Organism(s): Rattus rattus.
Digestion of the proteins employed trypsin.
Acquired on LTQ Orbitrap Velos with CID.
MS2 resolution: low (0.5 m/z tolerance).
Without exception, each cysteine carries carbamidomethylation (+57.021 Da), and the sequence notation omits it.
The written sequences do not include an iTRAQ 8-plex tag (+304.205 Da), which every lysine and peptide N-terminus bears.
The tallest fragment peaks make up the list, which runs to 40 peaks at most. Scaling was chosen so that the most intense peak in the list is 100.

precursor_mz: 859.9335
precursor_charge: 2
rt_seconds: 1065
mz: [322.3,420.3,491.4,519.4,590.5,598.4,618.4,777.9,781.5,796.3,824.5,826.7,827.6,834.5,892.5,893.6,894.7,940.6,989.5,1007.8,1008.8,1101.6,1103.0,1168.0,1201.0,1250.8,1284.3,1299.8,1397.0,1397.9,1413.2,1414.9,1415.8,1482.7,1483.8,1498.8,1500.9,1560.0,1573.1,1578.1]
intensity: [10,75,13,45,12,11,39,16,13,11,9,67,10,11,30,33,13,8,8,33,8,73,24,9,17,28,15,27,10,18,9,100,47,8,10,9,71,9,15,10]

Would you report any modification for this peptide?
No, there is none to report.

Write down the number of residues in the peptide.
9 residues long.

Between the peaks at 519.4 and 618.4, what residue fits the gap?
They sit 99.0 apart, and that matches valine (V) (residue mass 99.1).

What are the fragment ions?
420.3 (b1+), 1101.6 (y6+), 826.7 (y4+), 519.4 (b2+), 618.4 (b3+), 1007.8 (b6+), 893.6 (b5+), 1299.8 (y8+), 491.4 (a2+), 894.7 (b5+ isotope), 590.5 (a3+), 827.6 (y4+ isotope), 989.5 (b6-H2O+), 1008.8 (b6+ isotope)

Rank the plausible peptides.
DVVCDNCTK
Confidence in the match: confident

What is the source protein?
Ubiquitin carboxyl-terminal hydrolase 30 (Usp30, D3ZPG5, Rattus norvegicus), residues 281 to 289.

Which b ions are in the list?
b1, b2, b3, b5 and b6.

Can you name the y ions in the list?
y4, y6 and y8.

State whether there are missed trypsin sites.
There are none.